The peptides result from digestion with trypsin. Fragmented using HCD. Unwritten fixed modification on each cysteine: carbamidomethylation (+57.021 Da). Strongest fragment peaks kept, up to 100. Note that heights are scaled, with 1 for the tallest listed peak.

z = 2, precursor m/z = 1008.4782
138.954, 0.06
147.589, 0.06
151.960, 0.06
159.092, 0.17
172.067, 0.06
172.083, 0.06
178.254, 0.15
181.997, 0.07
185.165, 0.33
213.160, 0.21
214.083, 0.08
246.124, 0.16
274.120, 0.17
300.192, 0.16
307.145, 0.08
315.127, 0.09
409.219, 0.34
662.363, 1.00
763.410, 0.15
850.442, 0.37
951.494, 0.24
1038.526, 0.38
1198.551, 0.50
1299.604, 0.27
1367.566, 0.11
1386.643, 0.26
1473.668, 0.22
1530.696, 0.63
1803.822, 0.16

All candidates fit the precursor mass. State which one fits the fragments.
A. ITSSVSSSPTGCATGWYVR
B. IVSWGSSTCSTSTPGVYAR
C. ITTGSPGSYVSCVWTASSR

Option B: IVSWGSSTCSTSTPGVYAR.

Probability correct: 99%
Annotated peaks:
| m/z | ion |
|---|---|
| 662.363 | y6 |
| 1530.696 | y15 |
| 1198.551 | y11 |
| 1038.526 | y10 |
| 850.442 | y8 |
| 409.219 | y3 |
| 185.165 | a2 |
| 1299.604 | y12 |
| 1386.643 | y13 |
| 951.494 | y9 |
| 1473.668 | y14 |
| 213.160 | b2 |
| 274.120 | internal SW |
| 159.092 | immonium W |
| 246.124 | internal SW-CO |
| 300.192 | b3 |
| 1803.822 | y17 |
| 763.410 | y7 |